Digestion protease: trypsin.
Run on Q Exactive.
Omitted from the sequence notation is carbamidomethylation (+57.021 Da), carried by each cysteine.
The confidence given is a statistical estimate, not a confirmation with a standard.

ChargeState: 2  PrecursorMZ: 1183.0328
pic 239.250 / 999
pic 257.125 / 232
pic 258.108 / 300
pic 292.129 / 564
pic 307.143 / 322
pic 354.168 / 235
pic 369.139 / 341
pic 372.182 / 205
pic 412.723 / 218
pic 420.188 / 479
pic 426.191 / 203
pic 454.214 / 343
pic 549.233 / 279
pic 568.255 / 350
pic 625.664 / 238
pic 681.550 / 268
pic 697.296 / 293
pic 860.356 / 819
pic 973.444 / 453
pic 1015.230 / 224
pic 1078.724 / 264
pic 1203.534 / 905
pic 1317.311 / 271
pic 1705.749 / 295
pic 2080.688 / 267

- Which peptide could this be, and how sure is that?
  YQQELEEEITELYENFCK [0.99]

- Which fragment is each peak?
  257.125 int(QQ)
258.108 int(QE)
292.129 b2
307.143 y2
420.188 b3
454.214 y3
549.233 b4
568.255 y4
697.296 y5
860.356 y6
973.444 y7
1203.534 y9

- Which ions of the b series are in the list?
  b2, b3 and b4.